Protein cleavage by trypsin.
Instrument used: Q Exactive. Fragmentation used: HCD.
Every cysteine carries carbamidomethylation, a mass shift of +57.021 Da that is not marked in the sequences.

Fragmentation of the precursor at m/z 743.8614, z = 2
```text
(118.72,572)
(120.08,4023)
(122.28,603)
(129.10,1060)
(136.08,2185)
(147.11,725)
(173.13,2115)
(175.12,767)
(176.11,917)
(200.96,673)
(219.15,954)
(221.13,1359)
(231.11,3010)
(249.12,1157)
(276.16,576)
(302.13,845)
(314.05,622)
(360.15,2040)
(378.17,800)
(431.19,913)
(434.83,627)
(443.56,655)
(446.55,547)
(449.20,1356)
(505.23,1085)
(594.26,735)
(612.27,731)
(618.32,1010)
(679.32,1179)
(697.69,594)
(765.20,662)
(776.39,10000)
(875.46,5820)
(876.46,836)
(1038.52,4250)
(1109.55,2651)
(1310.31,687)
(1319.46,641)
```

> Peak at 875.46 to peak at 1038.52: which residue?
The residue matching the gap of 163.06 is tyrosine (Y), residue mass 163.06.

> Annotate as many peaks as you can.
Imm-F: 120.08
Imm-Y: 136.08
y1: 175.12
a2: 221.13
b2-H2O: 231.11
b2: 249.12
internal TEA: 302.13
b3-H2O: 360.15
b3: 378.17
b4-H2O: 431.19
b4: 449.20
y5: 505.23
b5-H2O: 594.26
b5: 612.27
y6: 618.32
y8: 776.39
y9: 875.46
y10: 1038.52
y11: 1109.55

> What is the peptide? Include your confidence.
FTEAYVGTLGGSER (99%)

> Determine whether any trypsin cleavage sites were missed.
No.

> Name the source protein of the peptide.
JmjC domain-containing protein (TRIADDRAFT_57499, B3RZL4, Trichoplax adhaerens), residues 441 to 454.